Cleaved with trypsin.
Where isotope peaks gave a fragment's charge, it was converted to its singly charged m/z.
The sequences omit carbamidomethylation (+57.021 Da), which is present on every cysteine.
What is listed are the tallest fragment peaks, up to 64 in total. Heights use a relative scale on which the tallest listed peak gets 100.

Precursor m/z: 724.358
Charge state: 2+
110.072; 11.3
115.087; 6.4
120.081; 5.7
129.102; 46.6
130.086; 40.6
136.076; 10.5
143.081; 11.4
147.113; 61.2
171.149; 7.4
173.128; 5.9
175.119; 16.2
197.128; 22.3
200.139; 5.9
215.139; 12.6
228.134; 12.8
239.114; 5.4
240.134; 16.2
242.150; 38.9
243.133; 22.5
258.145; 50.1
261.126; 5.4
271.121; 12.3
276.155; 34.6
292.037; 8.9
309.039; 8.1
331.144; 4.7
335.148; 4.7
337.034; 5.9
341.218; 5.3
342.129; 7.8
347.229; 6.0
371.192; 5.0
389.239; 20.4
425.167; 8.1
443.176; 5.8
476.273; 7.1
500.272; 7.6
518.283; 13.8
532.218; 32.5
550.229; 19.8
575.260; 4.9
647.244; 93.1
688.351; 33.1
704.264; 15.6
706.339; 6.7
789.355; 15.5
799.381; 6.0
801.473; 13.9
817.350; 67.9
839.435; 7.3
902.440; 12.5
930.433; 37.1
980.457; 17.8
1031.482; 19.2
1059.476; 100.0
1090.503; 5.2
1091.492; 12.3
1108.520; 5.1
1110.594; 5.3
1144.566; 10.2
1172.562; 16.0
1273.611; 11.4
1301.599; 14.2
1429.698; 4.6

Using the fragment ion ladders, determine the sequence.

The 2+ precursor ion, m/z 724.358, has neutral mass 1446.701 Da.

y ions: C-terminus first, starting mass water plus a proton (19.018):
y1 147.113: +128.095 = K
y2 276.155: +129.042 = E
y3 389.239: +113.084 = L/I
y4 518.283: +129.044 = E
y? 801.473: +283.190 = a stretch of undetermined residues
The whole peptide (MH+) lies 646.24 above the last y ion, matching a stretch of undetermined residues

b ladder, starting at 1.007 for a proton, read from the N-terminus:
b? 532.218: +531.211 = a stretch of undetermined residues
b? 647.244: +115.026 = a gap consistent with D
b? 704.264: +57.020 = G
b? 817.350: +113.086 = L/I
b? 930.433: +113.083 = L/I
b? 1059.476: +129.043 = E
b? 1172.562: +113.086 = L/I
b? 1301.599: +129.037 = E
Subtract the last b ion from the whole peptide (MH+, less water): 128.10 = K

Together the steps give {531.211}{115.026}GLLELEK, with each open stretch written as its mass. L = Leu or Ile.

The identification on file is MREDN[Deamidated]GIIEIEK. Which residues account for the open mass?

531.211 Da is MRED, whose residues add up to 531.211.
115.026 Da is N[Deamidated], whose residues add up to 115.027.
Peptide mass: 1446.702 Da (calculated).

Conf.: almost certain
What each peak is: y1 (147.11) | y2 (276.16) | y3 (389.24) | y4 (518.28) | y7 (801.47) | b4 (532.22) | b5 (647.24) | b6 (704.26) | b7 (817.35) | b8 (930.43) | b9 (1059.48) | b10 (1172.56) | b11 (1301.60) | y1-H2O (129.10) | y1-NH3 (130.09) | y2-H2O (258.15) | y4-H2O (500.27) | b2-NH3 (271.12) | a7 (789.36) | a8 (902.44) | a9 (1031.48) | a10 (1144.57) | a11 (1273.61) | internal IE-CO (215.14) | internal IE (243.13)